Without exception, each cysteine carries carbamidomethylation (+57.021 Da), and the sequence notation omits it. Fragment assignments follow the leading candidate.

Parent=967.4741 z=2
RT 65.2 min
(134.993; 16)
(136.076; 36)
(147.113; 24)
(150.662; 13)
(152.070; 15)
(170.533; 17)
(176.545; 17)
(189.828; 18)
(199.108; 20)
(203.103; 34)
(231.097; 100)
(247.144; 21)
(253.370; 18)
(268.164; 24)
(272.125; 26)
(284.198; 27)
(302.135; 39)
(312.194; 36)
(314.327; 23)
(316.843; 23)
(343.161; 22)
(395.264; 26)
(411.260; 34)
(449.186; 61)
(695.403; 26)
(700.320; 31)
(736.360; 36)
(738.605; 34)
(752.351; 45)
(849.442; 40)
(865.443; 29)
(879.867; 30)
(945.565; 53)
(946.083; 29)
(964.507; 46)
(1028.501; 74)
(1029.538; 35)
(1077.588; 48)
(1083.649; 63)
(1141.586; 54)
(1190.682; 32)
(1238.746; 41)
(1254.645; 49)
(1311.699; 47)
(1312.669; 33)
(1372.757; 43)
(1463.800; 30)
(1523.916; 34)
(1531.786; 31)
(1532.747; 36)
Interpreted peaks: 136.076 is Imm-Y, 147.113 is y1, 203.103 is a2, 231.097 is b2, 284.198 is int(GLL), 302.135 is b3, 752.351 is y6, 865.443 is y7, 964.507 is y8-CH4SO, 1028.501 is y8, 1077.588 is y9-CH4SO, 1141.586 is y9, 1311.699 is y11, 1531.786 is y13
Peptide call: TEATGYGLLYLTDEM[Oxidation]LK
Estimated probability: 0.90
Other contenders: n/a
Modifications: oxidation on M15 | Theoretical neutral mass: 1932.9390 Da | Precursor mass error: -2.8 ppm | Matched intensity: 37% | Protein match: Glutamate dehydrogenase (ANACAC_03049, B0MHT7) | Protein positions: 227-243 | Species: Anaerostipes caccae | Observed mass: 1932.934 Da | Stretches of unproven order: T1-E2, G5-Y6, G7-L8, T12-L16

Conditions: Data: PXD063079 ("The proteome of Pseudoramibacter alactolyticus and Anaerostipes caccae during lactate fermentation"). Organisms in this study: Anaerostipes caccae and Pseudoramibacter alactolyticus. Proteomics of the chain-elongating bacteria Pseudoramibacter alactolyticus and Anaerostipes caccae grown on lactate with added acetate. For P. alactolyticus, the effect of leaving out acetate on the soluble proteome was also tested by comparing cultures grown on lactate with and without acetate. Sample details: material: cells; time: mid-exponential phase. The protein sample was treated with trypsin for digestion. Which instrument and fragmentation? Q Exactive and HCD.